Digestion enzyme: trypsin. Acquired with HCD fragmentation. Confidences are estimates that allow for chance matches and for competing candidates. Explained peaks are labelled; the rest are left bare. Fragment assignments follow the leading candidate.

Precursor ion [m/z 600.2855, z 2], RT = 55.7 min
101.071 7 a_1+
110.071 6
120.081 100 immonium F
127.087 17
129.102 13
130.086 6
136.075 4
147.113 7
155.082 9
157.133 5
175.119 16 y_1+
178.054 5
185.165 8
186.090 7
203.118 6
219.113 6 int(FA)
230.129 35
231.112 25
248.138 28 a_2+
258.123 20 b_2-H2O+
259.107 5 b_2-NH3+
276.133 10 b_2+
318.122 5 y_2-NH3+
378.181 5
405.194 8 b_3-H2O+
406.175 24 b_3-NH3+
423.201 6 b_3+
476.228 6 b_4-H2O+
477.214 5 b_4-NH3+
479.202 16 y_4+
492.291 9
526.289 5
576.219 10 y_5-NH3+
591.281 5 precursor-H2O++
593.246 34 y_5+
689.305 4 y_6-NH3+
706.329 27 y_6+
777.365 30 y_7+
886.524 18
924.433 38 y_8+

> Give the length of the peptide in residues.
10 residues long.

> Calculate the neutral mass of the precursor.
Result 1198.556 Da; calc: (m/z − 1.00728) × 2.

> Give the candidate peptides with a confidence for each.
QFFALNGSC(cam)R [confident]

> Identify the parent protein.
Phosphatidylinositol 4-phosphate 3-kinase C2 domain-containing subunit beta (PIK3C2B, O00750), residues 1028 to 1037.